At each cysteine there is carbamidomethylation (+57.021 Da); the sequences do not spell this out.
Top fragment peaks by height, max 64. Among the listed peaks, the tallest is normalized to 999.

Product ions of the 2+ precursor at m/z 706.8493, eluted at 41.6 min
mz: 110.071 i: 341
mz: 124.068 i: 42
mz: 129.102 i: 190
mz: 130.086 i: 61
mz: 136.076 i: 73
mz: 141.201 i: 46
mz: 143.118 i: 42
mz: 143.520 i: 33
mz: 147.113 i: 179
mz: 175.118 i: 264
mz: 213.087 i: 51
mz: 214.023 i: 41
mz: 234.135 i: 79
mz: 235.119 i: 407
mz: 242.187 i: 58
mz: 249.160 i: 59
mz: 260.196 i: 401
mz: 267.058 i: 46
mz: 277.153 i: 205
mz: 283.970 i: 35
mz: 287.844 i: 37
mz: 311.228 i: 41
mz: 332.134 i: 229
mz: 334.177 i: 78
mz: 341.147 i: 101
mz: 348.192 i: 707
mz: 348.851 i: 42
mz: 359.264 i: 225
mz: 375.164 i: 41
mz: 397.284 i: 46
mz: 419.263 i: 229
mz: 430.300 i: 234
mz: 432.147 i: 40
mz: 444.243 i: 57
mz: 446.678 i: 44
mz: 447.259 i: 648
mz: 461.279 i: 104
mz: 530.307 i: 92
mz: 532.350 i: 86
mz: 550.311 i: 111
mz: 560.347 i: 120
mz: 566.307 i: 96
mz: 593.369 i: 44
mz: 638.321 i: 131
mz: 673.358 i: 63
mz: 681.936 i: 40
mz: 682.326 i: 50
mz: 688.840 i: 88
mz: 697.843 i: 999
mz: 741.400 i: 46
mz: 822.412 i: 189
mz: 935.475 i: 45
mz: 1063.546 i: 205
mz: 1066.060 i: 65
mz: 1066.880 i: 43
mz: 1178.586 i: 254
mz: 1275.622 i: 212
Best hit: HPDQLYEGGLQR - 99%
Modified residues: none
Formula: C61H93N19O20
Share of listed intensity explained: 41%
Measured neutral mass: 1411.684 Da
Peak annotations:
110.071  imm. H
136.076  imm. Y
175.118  y1+
235.119  b2+
332.134  b3-H2O+
341.147  internal PDQ
530.307  y5+
638.321  y11++
697.843  p-H2O++
822.412  y7+
1063.546  y9+
1178.586  y10+
1275.622  y11+

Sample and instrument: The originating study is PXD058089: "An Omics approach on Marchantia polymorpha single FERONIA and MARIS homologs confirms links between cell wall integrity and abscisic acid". The material is from Marchantia polymorpha. Experimental condition: run type: fraction series; material: thallus with rhizoids; pooled conditions: Tak-1, Tak-2, Mpfer-1, Mpmri-1; extract: strong cation exchange fractionation; fraction: SCX fraction 8. Enzyme: trypsin. The fragmentation method was HCD, and the measurements were made on Q Exactive Plus.